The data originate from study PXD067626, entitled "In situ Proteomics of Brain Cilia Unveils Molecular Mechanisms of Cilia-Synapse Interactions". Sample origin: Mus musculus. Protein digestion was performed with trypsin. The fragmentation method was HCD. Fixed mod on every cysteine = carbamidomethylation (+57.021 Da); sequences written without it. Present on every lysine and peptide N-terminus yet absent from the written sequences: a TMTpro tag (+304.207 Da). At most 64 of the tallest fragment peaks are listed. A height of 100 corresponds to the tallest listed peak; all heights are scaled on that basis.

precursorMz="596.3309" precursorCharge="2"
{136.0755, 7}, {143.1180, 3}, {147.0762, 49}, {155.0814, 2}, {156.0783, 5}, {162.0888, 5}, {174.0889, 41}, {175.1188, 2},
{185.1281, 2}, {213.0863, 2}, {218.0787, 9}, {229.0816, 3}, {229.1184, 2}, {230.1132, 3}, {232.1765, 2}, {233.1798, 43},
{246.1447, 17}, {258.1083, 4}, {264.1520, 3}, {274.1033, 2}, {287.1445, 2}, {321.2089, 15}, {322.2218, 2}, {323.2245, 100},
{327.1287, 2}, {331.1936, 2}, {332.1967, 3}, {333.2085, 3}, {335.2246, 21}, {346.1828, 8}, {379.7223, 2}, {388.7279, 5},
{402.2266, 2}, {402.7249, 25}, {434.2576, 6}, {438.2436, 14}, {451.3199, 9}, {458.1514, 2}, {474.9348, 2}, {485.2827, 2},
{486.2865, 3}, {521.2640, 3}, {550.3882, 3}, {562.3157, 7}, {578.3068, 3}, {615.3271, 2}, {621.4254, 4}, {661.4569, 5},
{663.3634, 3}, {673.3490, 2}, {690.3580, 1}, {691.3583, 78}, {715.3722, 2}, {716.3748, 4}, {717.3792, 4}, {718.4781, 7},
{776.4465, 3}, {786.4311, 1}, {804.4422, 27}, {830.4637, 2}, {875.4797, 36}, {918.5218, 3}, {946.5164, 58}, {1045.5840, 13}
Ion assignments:
y1 147.0762
internal IA 185.1281
y2-NH3 229.1184
internal QE-CO 230.1132
y2 246.1447
internal QE 258.1083
b1 434.2576
b2 562.3157
a3 663.3634
b3-H2O 673.3490
b3 691.3583
a4 776.4465
b4-H2O 786.4311
b4 804.4422
b5 875.4797
a6 918.5218
b6 946.5164
b7 1045.5840
Candidates:
* EQEIAAVQ - 99%
Calculated monoisotopic mass: 1190.6468 Da; Precursor error: +0.4 ppm; Cleavages seen: 7 of 7; Source protein: Ribosome-binding protein 1 (Rrbp1, Q99PL5); Location: 955-962; Organism: Mus musculus